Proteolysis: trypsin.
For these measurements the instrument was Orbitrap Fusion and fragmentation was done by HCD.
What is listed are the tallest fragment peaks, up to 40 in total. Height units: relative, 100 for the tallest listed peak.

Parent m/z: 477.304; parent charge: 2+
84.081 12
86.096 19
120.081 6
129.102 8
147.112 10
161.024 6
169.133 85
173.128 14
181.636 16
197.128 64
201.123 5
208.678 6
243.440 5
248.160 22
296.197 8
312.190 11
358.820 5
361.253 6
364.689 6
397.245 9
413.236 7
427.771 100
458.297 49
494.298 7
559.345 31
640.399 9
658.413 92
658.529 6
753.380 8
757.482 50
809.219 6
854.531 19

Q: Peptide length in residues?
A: 9 residues in total.

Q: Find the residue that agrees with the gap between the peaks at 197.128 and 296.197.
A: The gap is 99.069, which matches valine (V), residue mass 99.068.

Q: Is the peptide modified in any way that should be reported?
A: The answer is no.

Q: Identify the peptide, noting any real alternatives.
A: VPVVTPITK, firm

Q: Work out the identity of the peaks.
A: immonium K-NH3 = 84.081; immonium L/I = 86.096; y1-H2O = 129.102; y1 = 147.112; a2 = 169.133; internal-VT-CO = 173.128; b2 = 197.128; internal-VT = 201.123; y2 = 248.160; b3 = 296.197; internal-TPI = 312.190; internal-PVVT = 397.245; internal-TPIT = 413.236; y8 2+ = 427.771; y4 = 458.297; internal-PVVTP = 494.298; y5 = 559.345; y6-H2O = 640.399; y6 = 658.413; y7 = 757.482; y8 = 854.531